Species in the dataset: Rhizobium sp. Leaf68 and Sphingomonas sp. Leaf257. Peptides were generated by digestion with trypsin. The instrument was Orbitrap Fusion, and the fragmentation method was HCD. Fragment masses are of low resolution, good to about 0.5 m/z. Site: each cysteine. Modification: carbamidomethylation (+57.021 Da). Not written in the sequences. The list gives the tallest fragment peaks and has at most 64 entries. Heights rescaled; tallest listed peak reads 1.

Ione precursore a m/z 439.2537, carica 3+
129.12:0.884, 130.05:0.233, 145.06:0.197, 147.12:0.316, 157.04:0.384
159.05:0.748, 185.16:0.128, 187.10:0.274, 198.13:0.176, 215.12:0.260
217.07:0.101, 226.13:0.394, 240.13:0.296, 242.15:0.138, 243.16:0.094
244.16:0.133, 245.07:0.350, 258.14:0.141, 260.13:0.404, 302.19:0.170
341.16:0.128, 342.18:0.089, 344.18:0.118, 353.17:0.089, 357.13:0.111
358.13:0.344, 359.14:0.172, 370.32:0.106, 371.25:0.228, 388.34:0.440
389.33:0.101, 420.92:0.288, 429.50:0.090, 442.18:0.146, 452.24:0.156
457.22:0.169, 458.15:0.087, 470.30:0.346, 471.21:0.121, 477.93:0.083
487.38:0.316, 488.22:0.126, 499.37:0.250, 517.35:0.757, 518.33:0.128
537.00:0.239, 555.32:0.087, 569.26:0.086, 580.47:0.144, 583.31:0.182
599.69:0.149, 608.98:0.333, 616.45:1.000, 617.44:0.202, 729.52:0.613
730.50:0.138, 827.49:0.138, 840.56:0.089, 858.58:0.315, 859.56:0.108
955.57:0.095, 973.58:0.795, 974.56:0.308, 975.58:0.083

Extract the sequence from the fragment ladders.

Precursor m/z = 439.2537, charge = 3+, neutral mass = 1314.739 Da.

y series (read from the C-terminus; start 19.018, water plus a proton):
y1 147.12: +128.10 = K/Q
y2 260.13: +113.01 = L/I
y3 388.34: +128.21 = K/Q
y4 517.35: +129.01 = E
y5 616.45: +99.10 = V
y6 729.52: +113.07 = L/I
y7 858.58: +129.06 = E
y8 973.58: +115.00 = D
From the final y ion to the full peptide (MH+): 342.17 = maybe R + W; order not shown

b series from the N-terminal end, starting value H+ (1.007):
b? 157.04: +156.03 = maybe R, or G + V; order not shown
b? 244.16: +87.12 = S

Given the precursor mass, the b ion at 244.16 and the y ion at 973.58 break bonds that are 99.01 apart: V

Sequence with mass gaps: <gap 156.03>SVDELVE(K/Q)L(K/Q). L is written for L/I.

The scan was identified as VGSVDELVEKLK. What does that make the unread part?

156.03 Da is VG, whose residues add up to 156.090.
Whole peptide: calculated 1314.739 Da, measured 1314.739.

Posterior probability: 99%
Annotated peaks: {"129.12": "a2 or y1-18", "147.12": "y1", "157.04": "b2", "226.13": "b3-18", "244.16": "b3", "260.13": "y2", "370.32": "y3-18", "371.25": "y3-17", "388.34": "y3", "389.33": "y3 iso1", "487.38": "y8^2", "499.37": "y4-18", "517.35": "y4", "518.33": "y4 iso1", "537.00": "y9^2", "569.26": "b6-18", "580.47": "y10^2", "608.98": "y11^2", "616.45": "y5", "617.44": "y5 iso1", "729.52": "y6", "730.50": "y6 iso1", "840.56": "y7-18", "858.58": "y7", "859.56": "y7 iso1", "955.57": "y8-18", "973.58": "y8", "974.56": "y8 iso1"}